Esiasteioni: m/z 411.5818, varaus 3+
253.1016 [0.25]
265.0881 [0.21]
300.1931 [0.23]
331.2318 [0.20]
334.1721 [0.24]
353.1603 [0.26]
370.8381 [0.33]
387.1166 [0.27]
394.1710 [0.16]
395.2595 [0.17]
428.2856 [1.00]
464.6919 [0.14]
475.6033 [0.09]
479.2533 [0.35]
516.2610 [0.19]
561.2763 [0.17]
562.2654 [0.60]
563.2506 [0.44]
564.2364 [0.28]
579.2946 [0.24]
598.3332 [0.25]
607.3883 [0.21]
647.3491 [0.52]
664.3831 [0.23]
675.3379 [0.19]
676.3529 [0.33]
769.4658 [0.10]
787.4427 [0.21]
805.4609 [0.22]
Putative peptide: QVVHDLLPALK
Chance of being right: 35%
Not ruled out: QVVHDLIPALK (35%)
The sequence fits with Ile and with Leu.
Measured neutral mass: 1231.724 Da
Fragment assignments (top candidate): {"y3": 331.2318, "y4": 428.2856, "b5": 579.2946, "b7": 805.4609, "b5-H2O": 561.2763, "b5-NH3": 562.2654, "b6-NH3": 675.3379, "b7-H2O": 787.4427}

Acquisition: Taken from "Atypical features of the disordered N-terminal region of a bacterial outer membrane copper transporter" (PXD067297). Source organism: Caulobacter vibrioides NA1000. The sample: strain: NA1000; medium: PYE. Proteolytic enzyme: trypsin. MS/MS acquired on timsTOF Pro.